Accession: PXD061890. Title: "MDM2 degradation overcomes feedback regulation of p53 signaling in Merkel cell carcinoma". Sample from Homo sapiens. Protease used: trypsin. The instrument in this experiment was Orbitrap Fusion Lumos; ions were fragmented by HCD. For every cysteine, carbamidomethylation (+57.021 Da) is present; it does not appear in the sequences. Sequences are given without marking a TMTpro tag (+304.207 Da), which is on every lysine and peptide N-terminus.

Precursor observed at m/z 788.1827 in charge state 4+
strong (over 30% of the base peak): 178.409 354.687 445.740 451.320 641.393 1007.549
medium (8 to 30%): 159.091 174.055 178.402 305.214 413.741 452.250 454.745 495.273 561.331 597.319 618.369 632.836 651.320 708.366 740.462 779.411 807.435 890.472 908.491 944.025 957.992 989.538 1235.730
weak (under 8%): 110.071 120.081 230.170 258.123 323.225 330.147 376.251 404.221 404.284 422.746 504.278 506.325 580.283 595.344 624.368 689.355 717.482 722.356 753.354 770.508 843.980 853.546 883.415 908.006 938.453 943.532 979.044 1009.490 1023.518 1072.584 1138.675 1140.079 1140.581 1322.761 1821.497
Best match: AGQM[Oxidation]VTVWAAGAGVAHSPPSTLVW[Trp->Kynurenin]K
Estimated probability: 90%
PTMs: oxidation on M4 and oxidation to kynurenine on W24 | Precursor error: +0.9 ppm | Share of listed intensity explained: 47% | Bond coverage: 16 of 24 | Neutral mass: 3148.702 Da
Interpreted peaks:
y2: 641.393
y1: 451.320
b7: 1007.549
y8: 1235.730
imm. W: 159.091
b3: 561.331
y3: 740.462
b4: 708.366
y8^2: 618.369
b6-18: 890.472
b5: 807.435
b7-18: 989.538
b17^2: 957.992
tag ion: 305.214
y2-17: 624.368
y15^2: 908.006
b21-17^2: 1140.581
y17^2: 979.044
y9: 1322.761
imm. H: 110.071
y16^2: 943.532
b1: 376.251
b21-18^2: 1140.079
y7: 1138.675
internal-TLVW[Trp->Kynurenin]: 504.278
internal-WA: 258.123
y13^2: 843.980
y4: 853.546
internal-PPSTLV: 595.344